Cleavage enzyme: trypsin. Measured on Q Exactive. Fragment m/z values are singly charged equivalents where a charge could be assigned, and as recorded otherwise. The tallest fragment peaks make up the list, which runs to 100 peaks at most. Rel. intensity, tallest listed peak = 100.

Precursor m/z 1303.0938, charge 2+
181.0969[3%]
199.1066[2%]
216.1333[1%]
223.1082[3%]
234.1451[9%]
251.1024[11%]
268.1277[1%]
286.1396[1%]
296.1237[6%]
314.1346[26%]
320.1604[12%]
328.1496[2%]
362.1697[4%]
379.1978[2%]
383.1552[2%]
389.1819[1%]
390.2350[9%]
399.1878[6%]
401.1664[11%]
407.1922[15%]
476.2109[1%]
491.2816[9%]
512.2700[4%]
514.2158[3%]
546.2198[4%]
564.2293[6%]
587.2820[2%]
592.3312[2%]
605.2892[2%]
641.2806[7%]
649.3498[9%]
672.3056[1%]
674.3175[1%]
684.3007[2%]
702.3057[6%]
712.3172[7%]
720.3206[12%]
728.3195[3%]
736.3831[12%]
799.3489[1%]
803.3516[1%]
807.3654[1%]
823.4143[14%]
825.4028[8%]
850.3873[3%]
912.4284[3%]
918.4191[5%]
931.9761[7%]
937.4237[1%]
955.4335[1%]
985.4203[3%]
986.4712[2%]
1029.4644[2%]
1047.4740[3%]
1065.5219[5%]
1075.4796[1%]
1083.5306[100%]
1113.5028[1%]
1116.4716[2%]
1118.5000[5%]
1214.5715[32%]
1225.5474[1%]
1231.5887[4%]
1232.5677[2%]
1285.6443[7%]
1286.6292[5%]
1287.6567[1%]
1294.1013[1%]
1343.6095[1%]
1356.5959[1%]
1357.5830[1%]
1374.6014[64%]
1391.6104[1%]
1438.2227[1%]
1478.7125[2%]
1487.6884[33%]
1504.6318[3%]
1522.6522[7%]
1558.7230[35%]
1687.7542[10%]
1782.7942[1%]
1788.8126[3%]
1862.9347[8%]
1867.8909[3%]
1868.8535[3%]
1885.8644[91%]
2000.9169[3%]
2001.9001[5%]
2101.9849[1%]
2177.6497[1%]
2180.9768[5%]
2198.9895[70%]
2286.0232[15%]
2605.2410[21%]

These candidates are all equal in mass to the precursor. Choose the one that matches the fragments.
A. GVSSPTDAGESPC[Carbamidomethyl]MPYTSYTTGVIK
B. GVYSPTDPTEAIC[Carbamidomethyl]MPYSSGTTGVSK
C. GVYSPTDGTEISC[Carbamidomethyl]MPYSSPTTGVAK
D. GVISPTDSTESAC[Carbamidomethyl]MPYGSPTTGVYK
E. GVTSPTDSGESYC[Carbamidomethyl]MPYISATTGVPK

Final answer: B, GVYSPTDPTEAIC[Carbamidomethyl]MPYSSGTTGVSK. Matched b and y fragment ions: 0 for A, 27 for B, 8 for C, 0 for D and 0 for E.

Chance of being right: 0.99
Interpreted peaks:
181.0969,int PT-H2O
199.1066,int PT
216.1333,y2-H2O
223.1082,int YS-CO
234.1451,y2
251.1024,int YS
268.1277,int SPT-H2O
286.1396,int SPT
296.1237,int PTD-H2O
314.1346,int PTD
320.1604,b3
328.1496,int PTE
379.1978,a4
389.1819,b4-H2O
390.2350,y4
399.1878,int PTEA
401.1664,int SPTD
407.1922,b4
491.2816,y5
512.2700,int PTEAI
587.2820,b6-H2O
592.3312,y6
605.2892,b6
641.2806,int PTDPTE
649.3498,y7
672.3056,int PTEAIC[Carbamidomethyl]
702.3057,b7-H2O
720.3206,b7
736.3831,y8
823.4143,y9
918.4191,b9
986.4712,y10
1065.5219,y11-H2O
1083.5306,y11
1118.5000,b11
1214.5715,y12
1231.5887,b12
1356.5959,y13-H2O
1357.5830,y13-NH3
1374.6014,y13
1391.6104,b13
1487.6884,y14
1504.6318,b14-H2O
1522.6522,b14
1558.7230,y15
1687.7542,y16
1788.8126,y17
1868.8535,y18-NH3
1885.8644,y18
2180.9768,y21-H2O
2198.9895,y21
2286.0232,y22